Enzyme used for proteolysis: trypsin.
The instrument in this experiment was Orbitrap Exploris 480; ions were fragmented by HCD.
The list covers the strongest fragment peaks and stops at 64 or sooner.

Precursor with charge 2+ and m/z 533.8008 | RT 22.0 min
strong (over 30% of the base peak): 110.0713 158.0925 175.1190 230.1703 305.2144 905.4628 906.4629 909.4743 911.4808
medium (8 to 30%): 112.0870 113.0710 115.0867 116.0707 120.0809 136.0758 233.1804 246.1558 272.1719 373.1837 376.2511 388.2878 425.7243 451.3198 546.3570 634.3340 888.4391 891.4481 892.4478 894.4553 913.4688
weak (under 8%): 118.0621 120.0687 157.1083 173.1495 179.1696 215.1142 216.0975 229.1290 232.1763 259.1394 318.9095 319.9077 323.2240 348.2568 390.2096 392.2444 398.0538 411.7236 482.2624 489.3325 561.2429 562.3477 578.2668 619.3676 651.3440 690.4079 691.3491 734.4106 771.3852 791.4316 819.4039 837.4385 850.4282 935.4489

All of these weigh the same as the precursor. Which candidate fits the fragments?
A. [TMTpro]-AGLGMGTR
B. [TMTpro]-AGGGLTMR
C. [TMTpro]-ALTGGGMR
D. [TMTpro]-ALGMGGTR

D ([TMTpro]-ALGMGGTR).

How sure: confident, 99%
Peak assignments:
y1 175.12
intact tag 305.21
y1-17 158.09
immonium R-17 112.09
b3 546.36
b1 376.25
y4-17 373.18
a1 348.26
y6-17 561.24
y4 390.21
b2 489.33
y2-17 259.14
y1-18 157.11
internal-GGT 216.10
y6 578.27
y7 691.35
b6 791.43
b5 734.41